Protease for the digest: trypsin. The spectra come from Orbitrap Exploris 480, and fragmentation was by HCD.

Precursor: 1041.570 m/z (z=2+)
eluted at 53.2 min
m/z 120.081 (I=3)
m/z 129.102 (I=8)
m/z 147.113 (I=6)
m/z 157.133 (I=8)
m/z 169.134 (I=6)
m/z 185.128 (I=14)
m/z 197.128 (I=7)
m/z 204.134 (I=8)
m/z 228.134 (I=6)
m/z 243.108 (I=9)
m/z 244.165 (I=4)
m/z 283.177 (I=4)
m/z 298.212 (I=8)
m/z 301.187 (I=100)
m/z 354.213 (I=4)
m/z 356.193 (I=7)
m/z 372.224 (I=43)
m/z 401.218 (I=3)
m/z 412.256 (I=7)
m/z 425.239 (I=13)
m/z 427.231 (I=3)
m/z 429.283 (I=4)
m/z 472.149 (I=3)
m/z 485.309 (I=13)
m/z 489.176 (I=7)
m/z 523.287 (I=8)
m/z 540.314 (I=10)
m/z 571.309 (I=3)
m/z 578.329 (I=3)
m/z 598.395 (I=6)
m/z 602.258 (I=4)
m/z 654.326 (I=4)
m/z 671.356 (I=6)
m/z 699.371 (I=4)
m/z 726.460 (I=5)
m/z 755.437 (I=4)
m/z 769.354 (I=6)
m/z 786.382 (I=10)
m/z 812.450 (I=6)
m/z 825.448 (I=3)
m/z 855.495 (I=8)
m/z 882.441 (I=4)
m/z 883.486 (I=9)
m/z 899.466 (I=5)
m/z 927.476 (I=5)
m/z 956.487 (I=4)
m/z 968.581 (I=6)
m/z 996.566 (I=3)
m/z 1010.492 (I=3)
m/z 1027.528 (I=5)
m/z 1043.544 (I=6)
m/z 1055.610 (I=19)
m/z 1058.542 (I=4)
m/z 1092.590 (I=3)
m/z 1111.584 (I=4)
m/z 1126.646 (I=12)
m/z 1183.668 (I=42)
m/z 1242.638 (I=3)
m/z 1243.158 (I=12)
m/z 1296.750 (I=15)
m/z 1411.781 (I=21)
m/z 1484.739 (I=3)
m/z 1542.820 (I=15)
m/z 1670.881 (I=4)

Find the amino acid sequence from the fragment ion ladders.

With m/z 1041.570 and charge 2+, the precursor has a neutral mass of 2081.125 Da.

Reading from the C-terminal end, the y series starts at water plus a proton (19.018):
y1 147.113: +128.095 = K
y2 204.134: +57.021 = G
y3 301.187: +97.053 = P
y4 372.224: +71.037 = A
y5 485.309: +113.085 = L/I
y6 598.395: +113.086 = L/I
y8 855.495: +257.100 = tentatively A + W, or E + Q, order unknown
y9 968.581: +113.086 = L/I
y10 1055.610: +87.029 = S
y11 1126.646: +71.036 = A
y12 1183.668: +57.022 = G
y13 1296.750: +113.082 = L/I
y14 1411.781: +115.031 = D
y15 1542.820: +131.039 = M
y16 1670.881: +128.061 = Q
From the last y ion up to MH+: 411.25 = an unassigned stretch

b series from the N-terminal end, starting value H+ (1.007):
b2 185.128: +184.121 = tentatively A + L/I, order unknown
b3 298.212: +113.084 = L/I
b4 412.256: +114.044 = N
b5 540.314: +128.058 = Q
b6 671.356: +131.042 = M
b7 786.382: +115.026 = D
b8 899.466: +113.084 = L/I
b9 956.487: +57.021 = G
b10 1027.528: +71.041 = A
b? 1484.739: +457.211 = an unassigned stretch

That gives <184.121>LNQMDLGASL<257.100>LLAPGK; these steps do not settle the rest. L = Leu or Ile.

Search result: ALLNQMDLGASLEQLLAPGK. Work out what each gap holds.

The gap of 184.121 is AL, calculated 184.121.
The gap of 257.100 is EQ, calculated 257.101.
Calculated mass 2081.119 Da; observed 2081.125 Da.

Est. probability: 0.99
Peak annotations: 301.187 is y(3) | 372.224 is y(4) | 1183.668 is y(12) | 1411.781 is y(14) | 1055.610 is y(10) | 1542.820 is y(15) | 1296.750 is y(13) | 185.128 is b(2) | 485.309 is y(5) | 1126.646 is y(11) | 540.314 is b(5) | 786.382 is b(7) | 243.108 is int. NQ | 204.134 is y(2) | 855.495 is y(8) | 157.133 is a(2) | 298.212 is b(3) | 129.102 is y(1)-H2O | 523.287 is b(5)-NH3 | 412.256 is b(4) | 356.193 is int. LNQ | 489.176 is int. NQMD | 671.356 is b(6) | 598.395 is y(6) | 968.581 is y(9) | 228.134 is int. LN | 769.354 is b(7)-NH3 | 147.113 is y(1) | 899.466 is b(8) | 1027.528 is b(10) | 654.326 is b(6)-NH3 | 882.441 is b(8)-NH3 | 283.177 is y(3)-H2O | 956.487 is b(9) | 354.213 is y(4)-H2O | 1670.881 is y(16) | 1010.492 is b(10)-NH3 | 1484.739 is b(14)